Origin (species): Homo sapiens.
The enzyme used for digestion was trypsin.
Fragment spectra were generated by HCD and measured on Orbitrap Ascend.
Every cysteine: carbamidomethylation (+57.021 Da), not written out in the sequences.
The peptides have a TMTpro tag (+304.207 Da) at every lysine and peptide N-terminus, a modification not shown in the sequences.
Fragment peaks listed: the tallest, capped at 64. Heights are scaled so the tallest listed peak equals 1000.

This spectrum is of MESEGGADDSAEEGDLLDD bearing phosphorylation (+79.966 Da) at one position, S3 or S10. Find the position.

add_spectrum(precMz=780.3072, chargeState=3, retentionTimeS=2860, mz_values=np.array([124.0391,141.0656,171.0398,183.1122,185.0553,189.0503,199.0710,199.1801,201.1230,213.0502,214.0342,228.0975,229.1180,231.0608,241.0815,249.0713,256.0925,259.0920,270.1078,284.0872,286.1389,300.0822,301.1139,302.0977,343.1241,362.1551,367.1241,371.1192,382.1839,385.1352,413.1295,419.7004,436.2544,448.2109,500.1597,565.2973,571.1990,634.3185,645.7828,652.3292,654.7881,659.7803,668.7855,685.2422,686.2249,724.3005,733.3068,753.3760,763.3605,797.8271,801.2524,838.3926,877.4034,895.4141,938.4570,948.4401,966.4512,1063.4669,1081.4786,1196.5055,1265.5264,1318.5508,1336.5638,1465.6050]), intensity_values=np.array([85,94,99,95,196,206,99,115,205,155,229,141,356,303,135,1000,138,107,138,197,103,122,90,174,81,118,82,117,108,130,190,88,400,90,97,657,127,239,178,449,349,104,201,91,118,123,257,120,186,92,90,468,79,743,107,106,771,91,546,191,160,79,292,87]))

b6 at 895.4141, b7 at 966.4512 and b8 at 1081.4786 can be explained by S10 but not by S3. MESEGGADDS[Phospho]AEEGDLLDD, modified at S10.

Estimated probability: 99%
Ions assigned:
201.1230	internal DL-CO
229.1180	internal DL
231.0608	y2-H2O
241.0815	internal EE-H2O
249.0713	y2
259.0920	internal EE
286.1389	internal GDL
301.1139	internal GGAD
302.0977	internal ADD
362.1551	y3
436.2544	b1
565.2973	b2
634.3185	b3-H2O
652.3292	b3
763.3605	b4-H2O
838.3926	b5
877.4034	b6-H2O
895.4141	b6
938.4570	a7
948.4401	b7-H2O
966.4512	b7
1063.4669	b8-H2O
1081.4786	b8
1196.5055	b9
1265.5264	b10-H3PO4
1336.5638	b11-H3PO4
1465.6050	b12-H3PO4